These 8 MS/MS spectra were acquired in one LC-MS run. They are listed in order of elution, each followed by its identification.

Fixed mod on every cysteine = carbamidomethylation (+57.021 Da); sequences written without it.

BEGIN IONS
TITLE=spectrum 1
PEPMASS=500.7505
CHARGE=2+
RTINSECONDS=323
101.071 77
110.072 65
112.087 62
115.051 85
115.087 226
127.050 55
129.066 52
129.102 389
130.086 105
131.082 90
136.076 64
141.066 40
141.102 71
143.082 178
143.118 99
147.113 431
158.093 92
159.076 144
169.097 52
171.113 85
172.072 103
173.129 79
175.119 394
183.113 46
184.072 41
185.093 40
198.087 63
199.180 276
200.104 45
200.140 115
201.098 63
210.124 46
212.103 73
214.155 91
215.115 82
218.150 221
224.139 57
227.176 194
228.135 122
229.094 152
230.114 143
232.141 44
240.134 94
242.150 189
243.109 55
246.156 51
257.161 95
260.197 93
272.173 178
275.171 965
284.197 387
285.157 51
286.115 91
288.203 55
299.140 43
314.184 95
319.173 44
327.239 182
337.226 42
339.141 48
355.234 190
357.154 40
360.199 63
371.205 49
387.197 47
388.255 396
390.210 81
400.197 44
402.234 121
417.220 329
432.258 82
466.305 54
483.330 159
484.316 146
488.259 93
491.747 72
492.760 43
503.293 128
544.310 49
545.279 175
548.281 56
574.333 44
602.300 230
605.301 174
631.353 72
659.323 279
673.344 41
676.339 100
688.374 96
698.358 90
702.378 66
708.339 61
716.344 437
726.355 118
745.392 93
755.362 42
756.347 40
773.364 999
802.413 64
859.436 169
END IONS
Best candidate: GGIGGGGGAGGAGR
Confidence: 99%
Monoisotopic mass: 999.4846 Da
Bonds covered: 11 of 13
Observed mass: 999.486 Da
Annotation: 175.119 y(1) | 232.141 y(2) | 360.199 y(4) | 417.220 y(5) | 488.259 y(6) | 545.279 y(7) | 602.300 y(8) | 659.323 y(9) | 716.344 y(10) | 773.364 y(11) | 115.051 b(2) | 228.135 b(3) | 285.157 b(4) | 158.093 y(1)-NH3 | 215.115 y(2)-NH3 | 400.197 y(5)-NH3 | 210.124 b(3)-H2O | 200.140 a(3) | 257.161 a(4) | 491.747 precursor-H2O 2+ | 172.072 int. GGG | 229.094 int. GGGG | 243.109 int. GGGA | 112.087 imm(R-NH3)

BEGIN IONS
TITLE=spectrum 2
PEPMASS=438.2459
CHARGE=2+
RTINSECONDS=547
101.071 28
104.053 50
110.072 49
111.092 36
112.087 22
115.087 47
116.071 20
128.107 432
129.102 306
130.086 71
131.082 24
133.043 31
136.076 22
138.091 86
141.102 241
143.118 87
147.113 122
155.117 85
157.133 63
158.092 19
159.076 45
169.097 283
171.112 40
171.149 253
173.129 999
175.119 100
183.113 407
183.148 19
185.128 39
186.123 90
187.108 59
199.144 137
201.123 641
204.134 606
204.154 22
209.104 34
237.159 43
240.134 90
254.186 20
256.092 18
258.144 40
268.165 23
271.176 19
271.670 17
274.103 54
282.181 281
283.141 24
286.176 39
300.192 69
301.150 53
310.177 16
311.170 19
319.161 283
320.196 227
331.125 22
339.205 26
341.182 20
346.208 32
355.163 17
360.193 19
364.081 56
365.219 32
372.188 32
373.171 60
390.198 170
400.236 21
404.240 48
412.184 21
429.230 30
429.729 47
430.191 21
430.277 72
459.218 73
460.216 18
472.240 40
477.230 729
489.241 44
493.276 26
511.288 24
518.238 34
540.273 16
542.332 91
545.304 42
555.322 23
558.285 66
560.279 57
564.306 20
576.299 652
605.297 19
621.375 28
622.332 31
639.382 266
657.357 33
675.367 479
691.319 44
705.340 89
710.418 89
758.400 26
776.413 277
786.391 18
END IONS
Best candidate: VTVVSADGK
Confidence: 99%
Monoisotopic mass: 874.4760 Da
Bonds covered: 8 of 8
Observed mass: 874.477 Da
Annotation: 147.113 y(1) | 204.134 y(2) | 319.161 y(3) | 390.198 y(4) | 477.230 y(5) | 576.299 y(6) | 675.367 y(7) | 776.413 y(8) | 201.123 b(2) | 300.192 b(3) | 129.102 y(1)-H2O | 130.086 y(1)-NH3 | 186.123 y(2)-H2O | 187.108 y(2)-NH3 | 301.150 y(3)-H2O | 372.188 y(4)-H2O | 373.171 y(4)-NH3 | 459.218 y(5)-H2O | 558.285 y(6)-H2O | 657.357 y(7)-H2O | 758.400 y(8)-H2O | 183.113 b(2)-H2O | 282.181 b(3)-H2O | 173.129 a(2) | 429.729 precursor-NH3 2+ | 131.082 int. SA-CO | 159.076 int. SA | 171.149 int. VV-CO | 199.144 int. VV | 240.134 int. VSA-H2O | 256.092 int. SAD-H2O | 258.144 int. VSA | 268.165 int. VVS-H2O | 274.103 int. SAD | 286.176 int. VVS | 331.125 int. SADG

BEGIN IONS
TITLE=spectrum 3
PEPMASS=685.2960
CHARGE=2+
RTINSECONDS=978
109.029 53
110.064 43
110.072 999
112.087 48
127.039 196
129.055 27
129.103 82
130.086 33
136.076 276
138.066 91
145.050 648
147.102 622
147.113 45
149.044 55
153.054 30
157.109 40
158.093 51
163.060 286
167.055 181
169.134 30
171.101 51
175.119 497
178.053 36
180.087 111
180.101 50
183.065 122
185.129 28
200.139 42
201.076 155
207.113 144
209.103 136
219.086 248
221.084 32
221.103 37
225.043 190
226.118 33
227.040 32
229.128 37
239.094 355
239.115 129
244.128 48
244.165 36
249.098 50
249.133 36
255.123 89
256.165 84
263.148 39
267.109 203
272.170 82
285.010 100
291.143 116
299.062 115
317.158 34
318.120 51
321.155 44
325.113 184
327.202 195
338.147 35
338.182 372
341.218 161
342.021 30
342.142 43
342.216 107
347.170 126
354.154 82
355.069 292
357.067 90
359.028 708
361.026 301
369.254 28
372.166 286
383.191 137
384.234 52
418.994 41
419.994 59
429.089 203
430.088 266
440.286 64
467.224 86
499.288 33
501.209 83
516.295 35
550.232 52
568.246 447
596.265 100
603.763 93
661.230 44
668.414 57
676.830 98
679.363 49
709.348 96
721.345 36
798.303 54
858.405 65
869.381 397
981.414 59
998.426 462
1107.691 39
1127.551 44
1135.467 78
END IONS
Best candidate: YAHECIEEYR
Confidence: 99%
Monoisotopic mass: 1368.5769 Da
Bonds covered: 9 of 9
Observed mass: 1368.577 Da
Annotation: 175.119 y(1) | 338.182 y(2) | 467.224 y(3) | 596.265 y(4) | 709.348 y(5) | 869.381 y(6) | 998.426 y(7) | 568.246 y(8) 2+ | 603.763 y(9) 2+ | 372.166 b(3) | 501.209 b(4) | 157.109 y(1)-H2O | 158.093 y(1)-NH3 | 321.155 y(2)-NH3 | 354.154 b(3)-H2O | 207.113 a(2) | 338.147 int. AHE | 110.072 imm(H) | 112.087 imm(R-NH3) | 136.076 imm(Y)

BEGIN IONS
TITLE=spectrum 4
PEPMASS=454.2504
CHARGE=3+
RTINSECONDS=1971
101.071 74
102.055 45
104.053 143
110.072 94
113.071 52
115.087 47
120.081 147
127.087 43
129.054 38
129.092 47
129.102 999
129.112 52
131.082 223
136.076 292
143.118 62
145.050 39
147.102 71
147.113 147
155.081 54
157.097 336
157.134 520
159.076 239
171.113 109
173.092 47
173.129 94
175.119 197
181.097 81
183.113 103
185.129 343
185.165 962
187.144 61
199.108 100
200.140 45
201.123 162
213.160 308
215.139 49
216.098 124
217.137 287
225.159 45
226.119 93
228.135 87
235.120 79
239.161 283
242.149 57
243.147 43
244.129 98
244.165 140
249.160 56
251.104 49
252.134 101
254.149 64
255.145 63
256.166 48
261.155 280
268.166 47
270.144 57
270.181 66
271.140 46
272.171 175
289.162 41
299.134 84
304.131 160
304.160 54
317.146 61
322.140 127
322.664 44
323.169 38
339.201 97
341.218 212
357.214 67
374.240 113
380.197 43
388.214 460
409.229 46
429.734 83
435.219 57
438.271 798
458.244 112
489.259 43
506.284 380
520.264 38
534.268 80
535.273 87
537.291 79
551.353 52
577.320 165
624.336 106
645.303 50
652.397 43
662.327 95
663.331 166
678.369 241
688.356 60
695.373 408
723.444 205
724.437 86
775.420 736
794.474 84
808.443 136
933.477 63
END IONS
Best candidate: GVLSAGTPTAPHPR
Confidence: 99%
Monoisotopic mass: 1359.7259 Da
Bonds covered: 10 of 13
Observed mass: 1359.729 Da
Annotation: 175.119 y(1) | 272.171 y(2) | 409.229 y(3) | 506.284 y(4) | 577.320 y(5) | 289.162 y(5) 2+ | 678.369 y(6) | 775.420 y(7) | 388.214 y(7) 2+ | 157.097 b(2) | 270.181 b(3) | 357.214 b(4) | 255.145 y(2)-NH3 | 489.259 y(4)-NH3 | 429.734 y(8)-H2O 2+ | 458.244 y(9)-H2O 2+ | 339.201 b(4)-H2O | 129.102 a(2) | 216.098 int. SAG | 252.134 int. PTA-H2O | 270.144 int. PTA | 317.146 int. SAGT | 110.072 imm(H) | 129.112 imm(R)

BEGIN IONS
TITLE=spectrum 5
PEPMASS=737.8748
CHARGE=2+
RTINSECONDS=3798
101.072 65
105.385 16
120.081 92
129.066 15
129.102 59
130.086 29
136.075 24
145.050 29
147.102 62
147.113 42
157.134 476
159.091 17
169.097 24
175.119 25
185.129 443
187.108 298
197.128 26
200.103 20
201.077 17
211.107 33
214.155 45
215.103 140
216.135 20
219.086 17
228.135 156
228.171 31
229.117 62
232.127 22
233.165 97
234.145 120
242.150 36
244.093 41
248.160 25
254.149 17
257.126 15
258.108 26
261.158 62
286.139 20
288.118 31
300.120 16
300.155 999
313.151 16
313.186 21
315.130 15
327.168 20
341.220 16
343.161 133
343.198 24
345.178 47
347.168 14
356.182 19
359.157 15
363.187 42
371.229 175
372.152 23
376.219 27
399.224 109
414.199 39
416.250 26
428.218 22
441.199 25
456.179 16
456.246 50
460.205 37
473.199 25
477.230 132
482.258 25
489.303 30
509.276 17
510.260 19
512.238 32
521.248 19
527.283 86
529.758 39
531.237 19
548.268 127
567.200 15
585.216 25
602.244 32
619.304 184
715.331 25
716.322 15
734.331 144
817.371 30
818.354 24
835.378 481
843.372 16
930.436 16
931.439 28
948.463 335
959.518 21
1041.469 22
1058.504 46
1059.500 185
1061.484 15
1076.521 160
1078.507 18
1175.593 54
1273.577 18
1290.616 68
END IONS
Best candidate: ALDVQITDAANESK
Confidence: 99%
Monoisotopic mass: 1473.7311 Da
Bonds covered: 12 of 13
Observed mass: 1473.735 Da
Annotation: 147.113 y(1) | 234.145 y(2) | 363.187 y(3) | 477.230 y(4) | 548.268 y(5) | 619.304 y(6) | 734.331 y(7) | 835.378 y(8) | 948.463 y(9) | 1076.521 y(10) | 1175.593 y(11) | 1290.616 y(12) | 185.129 b(2) | 300.155 b(3) | 399.224 b(4) | 527.283 b(5) | 129.102 y(1)-H2O | 130.086 y(1)-NH3 | 216.135 y(2)-H2O | 345.178 y(3)-H2O | 460.205 y(4)-NH3 | 531.237 y(5)-NH3 | 716.322 y(7)-H2O | 359.157 y(7)-NH3 2+ | 817.371 y(8)-H2O | 818.354 y(8)-NH3 | 931.439 y(9)-NH3 | 1058.504 y(10)-H2O | 1059.500 y(10)-NH3 | 529.758 y(10)-H2O 2+ | 509.276 b(5)-H2O | 510.260 b(5)-NH3 | 157.134 a(2) | 371.229 a(4) | 187.108 int. DV-CO | 214.155 int. QI-CO | 215.103 int. DV | 228.135 int. VQ | 229.117 int. LD | 242.150 int. QI | 244.093 int. NE | 257.126 int. AAN | 258.108 int. DAA | 288.118 int. TDA | 315.130 int. ANE | 341.220 int. VQI | 343.161 int. DVQ | 343.198 int. QIT | 372.152 int. DAAN | 456.246 int. LDVQ | 101.072 imm(Q)

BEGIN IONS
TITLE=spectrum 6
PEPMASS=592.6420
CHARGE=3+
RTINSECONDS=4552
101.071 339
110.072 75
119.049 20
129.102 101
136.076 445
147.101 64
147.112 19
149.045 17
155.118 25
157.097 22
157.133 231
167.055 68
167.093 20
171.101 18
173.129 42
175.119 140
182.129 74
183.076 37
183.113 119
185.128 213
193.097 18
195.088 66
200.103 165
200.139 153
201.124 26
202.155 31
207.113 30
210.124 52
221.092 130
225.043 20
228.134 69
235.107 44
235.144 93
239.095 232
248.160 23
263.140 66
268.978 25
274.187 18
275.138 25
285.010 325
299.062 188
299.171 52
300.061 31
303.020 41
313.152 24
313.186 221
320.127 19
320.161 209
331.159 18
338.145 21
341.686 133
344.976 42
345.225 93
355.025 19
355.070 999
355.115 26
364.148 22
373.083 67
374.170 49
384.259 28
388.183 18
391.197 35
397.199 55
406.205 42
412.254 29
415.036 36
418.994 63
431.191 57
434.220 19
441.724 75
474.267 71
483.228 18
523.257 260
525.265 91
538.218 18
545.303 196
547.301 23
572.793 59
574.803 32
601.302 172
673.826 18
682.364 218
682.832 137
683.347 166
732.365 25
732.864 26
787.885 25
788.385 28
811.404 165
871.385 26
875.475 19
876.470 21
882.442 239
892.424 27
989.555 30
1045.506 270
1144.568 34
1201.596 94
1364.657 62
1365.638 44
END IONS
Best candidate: LAQVYGVYAEHAEAVR
Confidence: 99%
Monoisotopic mass: 1774.9002 Da
Bonds covered: 14 of 15
Observed mass: 1774.904 Da
Annotation: 175.119 y(1) | 274.187 y(2) | 345.225 y(3) | 474.267 y(4) | 545.303 y(5) | 682.364 y(6) | 341.686 y(6) 2+ | 811.404 y(7) | 406.205 y(7) 2+ | 882.442 y(8) | 441.724 y(8) 2+ | 1045.506 y(9) | 523.257 y(9) 2+ | 1144.568 y(10) | 572.793 y(10) 2+ | 1201.596 y(11) | 601.302 y(11) 2+ | 1364.657 y(12) | 682.832 y(12) 2+ | 732.365 y(13) 2+ | 185.128 b(2) | 313.186 b(3) | 412.254 b(4) | 397.199 y(7)-H2O 2+ | 673.826 y(12)-H2O 2+ | 787.885 y(14)-NH3 2+ | 157.133 a(2) | 384.259 a(4) | 129.102 int. GV-CO | 157.097 int. GV | 193.097 int. YG-CO | 200.103 int. AQ | 200.139 int. QV-CO | 207.113 int. YA-CO | 221.092 int. YG | 228.134 int. QV | 235.107 int. YA | 235.144 int. VY-CO | 263.140 int. VY | 299.171 int. AQV | 320.161 int. VYG | 338.145 int. AEH | 364.148 int. YAE | 391.197 int. QVY | 101.071 imm(Q) | 110.072 imm(H) | 136.076 imm(Y) | 732.864 y(13) 2+ M+1 | 788.385 y(14)-NH3 2+ M+1

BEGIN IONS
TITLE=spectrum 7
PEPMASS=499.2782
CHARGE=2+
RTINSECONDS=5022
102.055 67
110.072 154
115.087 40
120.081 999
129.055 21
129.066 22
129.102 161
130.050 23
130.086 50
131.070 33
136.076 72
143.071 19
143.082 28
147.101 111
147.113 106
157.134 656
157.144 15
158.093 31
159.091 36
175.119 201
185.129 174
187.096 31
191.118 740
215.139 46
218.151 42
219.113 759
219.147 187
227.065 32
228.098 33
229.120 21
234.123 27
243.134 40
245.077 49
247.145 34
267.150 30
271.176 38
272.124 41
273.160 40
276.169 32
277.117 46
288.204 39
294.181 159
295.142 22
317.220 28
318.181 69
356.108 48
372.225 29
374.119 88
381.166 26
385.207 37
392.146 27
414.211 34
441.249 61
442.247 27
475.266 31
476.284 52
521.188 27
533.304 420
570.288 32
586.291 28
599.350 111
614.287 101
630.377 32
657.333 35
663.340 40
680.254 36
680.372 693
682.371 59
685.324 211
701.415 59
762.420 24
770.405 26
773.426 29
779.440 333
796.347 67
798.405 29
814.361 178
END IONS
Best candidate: AFVFGSTIR
Confidence: 99%
Monoisotopic mass: 996.5393 Da
Bonds covered: 6 of 8
Observed mass: 996.542 Da
Annotation: 175.119 y(1) | 288.204 y(2) | 476.284 y(4) | 533.304 y(5) | 680.372 y(6) | 779.440 y(7) | 219.113 b(2) | 318.181 b(3) | 158.093 y(1)-NH3 | 271.176 y(2)-NH3 | 372.225 y(3)-NH3 | 663.340 y(6)-NH3 | 762.420 y(7)-NH3 | 191.118 a(2) | 215.139 int. TI | 219.147 int. FV-CO | 247.145 int. FV | 120.081 imm(F)

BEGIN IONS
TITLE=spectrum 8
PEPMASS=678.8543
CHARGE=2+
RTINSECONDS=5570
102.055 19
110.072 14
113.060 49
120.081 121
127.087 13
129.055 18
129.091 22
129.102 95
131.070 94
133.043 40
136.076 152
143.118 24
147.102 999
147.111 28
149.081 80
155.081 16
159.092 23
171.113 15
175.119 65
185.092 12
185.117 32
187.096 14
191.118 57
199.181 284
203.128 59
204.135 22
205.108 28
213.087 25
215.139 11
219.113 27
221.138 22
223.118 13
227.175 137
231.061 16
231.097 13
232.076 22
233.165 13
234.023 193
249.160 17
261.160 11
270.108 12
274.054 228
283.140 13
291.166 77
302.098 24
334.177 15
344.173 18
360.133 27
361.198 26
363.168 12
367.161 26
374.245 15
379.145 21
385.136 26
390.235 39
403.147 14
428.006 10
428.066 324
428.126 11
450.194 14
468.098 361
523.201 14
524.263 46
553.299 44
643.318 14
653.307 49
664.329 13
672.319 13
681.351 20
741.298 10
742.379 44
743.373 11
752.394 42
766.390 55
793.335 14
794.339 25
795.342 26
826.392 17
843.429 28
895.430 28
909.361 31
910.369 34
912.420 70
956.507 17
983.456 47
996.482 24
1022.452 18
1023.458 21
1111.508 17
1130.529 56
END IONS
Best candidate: LIFACAQYVSGK
Confidence: 99%
Monoisotopic mass: 1355.6908 Da
Bonds covered: 10 of 11
Observed mass: 1355.694 Da
Annotation: 147.111 y(1) | 204.135 y(2) | 291.166 y(3) | 390.235 y(4) | 553.299 y(5) | 681.351 y(6) | 752.394 y(7) | 912.420 y(8) | 983.456 y(9) | 1130.529 y(10) | 227.175 b(2) | 374.245 b(3) | 129.102 y(1)-H2O | 664.329 y(6)-NH3 | 199.181 a(2) | 360.133 int. CAQ | 363.168 int. AQY | 379.145 int. FAC | 523.201 int. CAQY | 120.081 imm(F) | 133.043 imm(C(cam)) | 136.076 imm(Y)

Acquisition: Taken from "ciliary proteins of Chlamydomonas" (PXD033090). The biological material was derived from Chlamydomonas reinhardtii. Sample conditions: strain: 21gr (CC-1690, mt+); genotype: wild type; material: cilia. Digestion of the proteins employed trypsin. Instrument: Q Exactive HF (fragmentation by HCD).